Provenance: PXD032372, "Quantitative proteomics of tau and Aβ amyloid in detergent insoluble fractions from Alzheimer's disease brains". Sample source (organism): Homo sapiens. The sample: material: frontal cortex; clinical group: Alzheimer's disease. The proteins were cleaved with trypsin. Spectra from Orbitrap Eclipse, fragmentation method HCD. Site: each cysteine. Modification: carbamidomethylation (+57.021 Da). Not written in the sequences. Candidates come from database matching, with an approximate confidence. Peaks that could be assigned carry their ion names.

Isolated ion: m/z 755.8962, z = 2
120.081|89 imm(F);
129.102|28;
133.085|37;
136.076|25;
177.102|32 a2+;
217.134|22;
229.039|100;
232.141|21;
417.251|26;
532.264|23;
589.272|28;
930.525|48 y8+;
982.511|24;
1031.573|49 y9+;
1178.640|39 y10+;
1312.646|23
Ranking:
1. GFQFTATLLDLER (0.90)
Formula: C69H107N17O21 | Matched intensity: 42% | Backbone bonds with an ion: 3 of 12 | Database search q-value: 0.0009 | Order taken from the database: G1-Q3, A6-R13